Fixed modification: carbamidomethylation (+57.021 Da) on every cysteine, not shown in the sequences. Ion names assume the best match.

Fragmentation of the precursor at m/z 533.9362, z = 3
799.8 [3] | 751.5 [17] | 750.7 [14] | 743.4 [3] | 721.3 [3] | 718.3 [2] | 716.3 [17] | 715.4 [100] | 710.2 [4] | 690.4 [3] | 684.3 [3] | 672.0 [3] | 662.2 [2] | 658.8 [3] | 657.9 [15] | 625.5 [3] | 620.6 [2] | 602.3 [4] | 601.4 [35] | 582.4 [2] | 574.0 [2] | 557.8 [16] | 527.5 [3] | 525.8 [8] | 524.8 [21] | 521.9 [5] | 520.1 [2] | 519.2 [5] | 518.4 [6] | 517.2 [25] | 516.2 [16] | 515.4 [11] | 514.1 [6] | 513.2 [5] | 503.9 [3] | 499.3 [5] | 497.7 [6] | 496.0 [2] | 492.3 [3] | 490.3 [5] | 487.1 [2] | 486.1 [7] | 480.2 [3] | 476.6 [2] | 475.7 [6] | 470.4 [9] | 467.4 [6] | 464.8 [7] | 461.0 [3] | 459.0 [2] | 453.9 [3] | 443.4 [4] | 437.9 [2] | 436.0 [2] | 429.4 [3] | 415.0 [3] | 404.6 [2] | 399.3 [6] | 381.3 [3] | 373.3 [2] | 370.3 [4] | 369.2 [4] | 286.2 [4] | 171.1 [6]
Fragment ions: 557.8: y_9^2 | 601.4: y_10^2 +S | 657.9: y_11^2 +L | 715.4: y_12^2 +D | 750.7: y_13^2 +A | 171.1: b_2 +VA | 286.2: b_3 +D | 399.3: b_4 +L | 743.4: b_7 +SWA
First choice: VADLSWAIM(+15.99)HEVGR [99%]
Molecular formula: C70H110N20O21S; Calculated monoisotopic mass: 1598.7875 Da; Precursor error: -0.5 ppm; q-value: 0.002; Measured neutral mass: 1598.787 Da

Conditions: Species of origin: Ceratopteris richardii. Experimental condition: run type: fraction series; material: frond extract; extract: native extract, size exclusion chromatography. Digested with trypsin. Acquired on Orbitrap Fusion. Fragments were measured at unit resolution, so match them within 0.5 m/z.